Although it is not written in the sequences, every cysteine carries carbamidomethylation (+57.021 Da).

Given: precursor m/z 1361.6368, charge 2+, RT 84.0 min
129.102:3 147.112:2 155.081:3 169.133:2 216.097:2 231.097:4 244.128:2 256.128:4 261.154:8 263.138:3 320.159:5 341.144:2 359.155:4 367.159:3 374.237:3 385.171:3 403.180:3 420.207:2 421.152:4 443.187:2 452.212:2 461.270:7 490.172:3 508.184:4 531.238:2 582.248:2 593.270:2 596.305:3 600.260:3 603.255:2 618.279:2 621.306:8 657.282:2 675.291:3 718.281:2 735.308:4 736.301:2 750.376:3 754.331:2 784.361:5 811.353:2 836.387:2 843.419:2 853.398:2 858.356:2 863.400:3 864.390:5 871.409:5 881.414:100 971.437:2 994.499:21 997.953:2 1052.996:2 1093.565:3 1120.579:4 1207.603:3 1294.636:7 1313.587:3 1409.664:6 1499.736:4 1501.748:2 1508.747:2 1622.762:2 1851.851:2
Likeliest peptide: ATTEQSGPVGGDNVDSNVLPYCSINK
Probability: 99%
Error: +1.4 ppm
Share of listed intensity explained: 78%
Backbone bonds with an ion: 17 of 25
Neutral mass: 2721.259 Da
Fragment assignments: y7 = 881.414, y8 = 994.499, y2 = 261.154, y4 = 461.270, y11 = 1294.636, y12 = 1409.664, y6 = 784.361, b9 = 871.409, y7-NH3 = 864.390, b3-H2O = 256.128, int PYC = 421.152, int PYCS = 508.184, int TE = 231.097, int TEQ = 359.155, int PYCSIN = 735.308, y7-H2O = 863.400, y3 = 374.237, y9 = 1093.565, b4-H2O = 385.171, y1-H2O = 129.102, b2-H2O = 155.081, y10 = 1207.603, b7 = 675.291, b4 = 403.180, b14 = 1313.587, b6-H2O = 600.260, b9-H2O = 853.398, b8-H2O = 754.331, b5 = 531.238, y2-NH3 = 244.128, y1 = 147.112, y17 = 1851.851, int TEQ-H2O = 341.144, int QS = 216.097, a9 = 843.419, b7-H2O = 657.282, y20^2 = 1052.996, y14 = 1622.762

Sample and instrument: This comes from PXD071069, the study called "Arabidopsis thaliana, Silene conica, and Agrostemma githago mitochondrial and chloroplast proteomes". Sample conditions: organism: Arabidopsis thaliana; strain: Col-0; material: purified chloroplasts from rosette leaves; time: about 9 weeks after sowing; medium: potting mix, short day (10 h light); extract: PreOmics iST lysis, S-trap tryptic digest. Proteins were proteolysed with trypsin. MS2 spectra: HCD, acquired on Q Exactive HF.